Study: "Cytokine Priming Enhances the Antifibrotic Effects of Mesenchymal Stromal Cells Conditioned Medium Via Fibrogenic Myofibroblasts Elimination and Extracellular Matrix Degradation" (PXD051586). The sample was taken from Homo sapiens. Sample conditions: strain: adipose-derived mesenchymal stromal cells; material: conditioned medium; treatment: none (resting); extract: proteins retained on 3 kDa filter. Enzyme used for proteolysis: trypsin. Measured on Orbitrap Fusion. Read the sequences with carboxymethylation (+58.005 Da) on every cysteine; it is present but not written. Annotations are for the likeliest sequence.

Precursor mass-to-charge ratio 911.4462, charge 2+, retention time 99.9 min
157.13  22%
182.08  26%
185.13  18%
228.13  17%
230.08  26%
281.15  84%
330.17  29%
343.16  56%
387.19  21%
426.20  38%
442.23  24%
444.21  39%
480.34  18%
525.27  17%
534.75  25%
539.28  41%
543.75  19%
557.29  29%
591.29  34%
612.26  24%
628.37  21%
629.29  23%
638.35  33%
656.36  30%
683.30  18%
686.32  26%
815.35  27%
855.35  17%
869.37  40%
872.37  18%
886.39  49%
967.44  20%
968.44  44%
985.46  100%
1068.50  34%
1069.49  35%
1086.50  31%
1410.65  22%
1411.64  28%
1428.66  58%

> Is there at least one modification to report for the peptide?
The answer is no.

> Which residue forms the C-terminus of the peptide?
Tyrosine (Y).

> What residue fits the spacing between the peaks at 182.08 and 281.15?
The separation is 99.07, consistent with valine (V) at residue mass 99.07.

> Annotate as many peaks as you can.
182.08 -> y1 +Y | 281.15 -> y2 +V | 185.13 -> b2 +AI | 629.29 -> b6 | 815.35 -> b8 +AD | 886.39 -> b9 +A | 985.46 -> b10 +V | 1086.50 -> b11 +T | 1428.66 -> b15 | 612.26 -> b6-NH3 | 683.30 -> b7-NH3 | 869.37 -> b9-NH3 | 967.44 -> b10-H2O | 968.44 -> b10-NH3 | 1068.50 -> b11-H2O | 1410.65 -> b15-H2O | 1411.64 -> b15-NH3 | 157.13 -> a2 | 228.13 -> int(GGL) | 230.08 -> int(DGG) | 330.17 -> int(TLD) | 343.16 -> int(LDGG) | 387.19 -> int(DAVT) | 1069.49 -> b11-H2O isotope

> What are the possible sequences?
1) AISNNEADAVTLDGGLVY (secure)

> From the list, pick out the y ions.
y1 and y2.

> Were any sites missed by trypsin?
No, none.